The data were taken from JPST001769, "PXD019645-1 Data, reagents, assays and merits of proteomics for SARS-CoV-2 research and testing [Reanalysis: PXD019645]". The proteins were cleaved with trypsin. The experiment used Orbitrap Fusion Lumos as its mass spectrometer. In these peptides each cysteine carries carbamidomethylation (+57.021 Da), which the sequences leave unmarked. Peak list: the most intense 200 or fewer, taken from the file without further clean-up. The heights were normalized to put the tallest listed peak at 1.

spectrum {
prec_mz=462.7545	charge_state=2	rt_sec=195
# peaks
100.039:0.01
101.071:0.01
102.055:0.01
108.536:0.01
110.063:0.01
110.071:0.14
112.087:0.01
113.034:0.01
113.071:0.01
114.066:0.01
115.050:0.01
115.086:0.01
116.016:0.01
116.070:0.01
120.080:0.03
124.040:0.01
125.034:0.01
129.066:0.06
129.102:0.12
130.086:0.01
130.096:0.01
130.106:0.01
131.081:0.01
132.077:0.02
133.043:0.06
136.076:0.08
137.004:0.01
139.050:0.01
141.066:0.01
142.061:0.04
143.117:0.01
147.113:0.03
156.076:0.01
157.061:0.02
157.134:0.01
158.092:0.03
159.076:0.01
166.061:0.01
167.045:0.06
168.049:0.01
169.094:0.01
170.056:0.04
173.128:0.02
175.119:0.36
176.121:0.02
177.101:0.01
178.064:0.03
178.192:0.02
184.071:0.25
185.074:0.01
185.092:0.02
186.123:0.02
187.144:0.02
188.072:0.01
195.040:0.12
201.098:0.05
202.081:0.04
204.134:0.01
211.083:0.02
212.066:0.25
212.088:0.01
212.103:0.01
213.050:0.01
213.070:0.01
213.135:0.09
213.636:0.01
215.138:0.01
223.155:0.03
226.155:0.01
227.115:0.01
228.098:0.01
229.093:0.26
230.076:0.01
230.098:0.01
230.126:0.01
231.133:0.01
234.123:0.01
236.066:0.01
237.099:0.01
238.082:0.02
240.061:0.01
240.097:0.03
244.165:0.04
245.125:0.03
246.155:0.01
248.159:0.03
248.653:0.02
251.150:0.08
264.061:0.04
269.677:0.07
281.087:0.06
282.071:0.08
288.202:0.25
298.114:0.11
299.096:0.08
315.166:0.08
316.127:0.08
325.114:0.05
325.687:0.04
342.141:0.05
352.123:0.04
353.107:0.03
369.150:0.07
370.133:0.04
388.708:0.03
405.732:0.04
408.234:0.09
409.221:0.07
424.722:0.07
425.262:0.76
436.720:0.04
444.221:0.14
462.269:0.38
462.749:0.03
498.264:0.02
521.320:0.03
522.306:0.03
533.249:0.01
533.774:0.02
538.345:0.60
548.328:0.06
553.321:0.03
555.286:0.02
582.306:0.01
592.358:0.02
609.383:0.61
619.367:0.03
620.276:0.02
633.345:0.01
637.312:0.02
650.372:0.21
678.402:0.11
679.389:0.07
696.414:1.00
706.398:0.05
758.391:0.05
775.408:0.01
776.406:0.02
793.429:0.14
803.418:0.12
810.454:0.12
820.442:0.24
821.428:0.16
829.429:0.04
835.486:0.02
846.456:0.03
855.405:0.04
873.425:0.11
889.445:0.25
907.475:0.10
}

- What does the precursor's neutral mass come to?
  923.494 Da, i.e. (m/z − 1.00728) × 2.

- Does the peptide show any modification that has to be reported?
  No modification to report.

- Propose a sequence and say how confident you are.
  1. NNSAIHIR (prob. 99%)

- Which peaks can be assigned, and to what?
  - imm(H), 110.071
- imm(R-NH3), 112.087
- int(SA-CO), 131.081
- int(SA-H2O), 141.066
- y1-NH3, 158.092
- int(SA), 159.076
- y1, 175.119
- y1 iso1, 176.121
- int(NS-H2O), 184.071
- int(NS-H2O) iso1, 185.074
- a2, 201.098
- int(NS), 202.081
- b2-H2O, 211.083
- b2-NH3, 212.066
- int(IH-CO), 223.155
- b2, 229.093
- b2 iso1, 230.098
- int(IH), 251.150
- y4(2+), 269.677
- y2, 288.202
- b3-H2O, 298.114
- b3-NH3, 299.096
- b3, 316.127
- b4-H2O, 369.150
- b4-NH3, 370.133
- y7(2+), 405.732
- y3-NH3, 408.234
- int(SAIH), 409.221
- y3, 425.262
- y4-NH3, 521.320
- y4, 538.345
- y5-NH3, 592.358
- y5, 609.383
- b6-NH3, 620.276
- y6-H2O, 678.402
- y6-NH3, 679.389
- y6, 696.414
- y7-NH3, 793.429
- y7, 810.454

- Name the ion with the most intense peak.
  m/z 696.414 is due to y6, that is, the last 6 residues (SAIHIR), charge 1+.